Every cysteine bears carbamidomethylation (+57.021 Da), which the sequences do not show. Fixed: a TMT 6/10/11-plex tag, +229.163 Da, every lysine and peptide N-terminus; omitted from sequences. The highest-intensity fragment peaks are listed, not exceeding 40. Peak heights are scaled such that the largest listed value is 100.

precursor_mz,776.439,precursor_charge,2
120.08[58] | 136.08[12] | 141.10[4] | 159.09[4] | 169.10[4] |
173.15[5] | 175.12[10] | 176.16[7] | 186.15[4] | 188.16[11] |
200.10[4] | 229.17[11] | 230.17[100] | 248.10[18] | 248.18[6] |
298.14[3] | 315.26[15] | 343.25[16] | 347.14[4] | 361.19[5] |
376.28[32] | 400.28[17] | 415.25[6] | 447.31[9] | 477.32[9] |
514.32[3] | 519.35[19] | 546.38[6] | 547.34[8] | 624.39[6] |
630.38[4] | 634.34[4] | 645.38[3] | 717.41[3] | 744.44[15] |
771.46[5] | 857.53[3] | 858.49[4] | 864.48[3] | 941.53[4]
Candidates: {"LGFM(+15.99)SFFTK": 0.99}
Mods: oxidation on M4; Elemental formula: C69[13C]8H116N12[15N]2O17S; Calculated mass: 1550.8573 Da; Backbone bonds with an ion: 8 of 8; Observed mass: 1550.863 Da; Order not shown by the fragments: none
Fragment ions: {"Imm-F": 120.08, "intact tag": 230.17, "a1+": 315.26, "b1+": 343.25, "y1+": 376.28, "b2+": 400.28, "y2+": 477.32, "a3+": 519.35, "b3+": 547.34, "y3+": 624.39, "b4-CH4SO+": 630.38, "b5-CH4SO+": 717.41, "precursor-CH4SO++": 744.44, "y4+": 771.46, "y5+": 858.49, "b6-CH4SO+": 864.48, "y6-CH4SO+": 941.53}

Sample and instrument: The proteins underwent trypsin digestion. Precursors were fragmented using HCD; instrument: Q Exactive HF.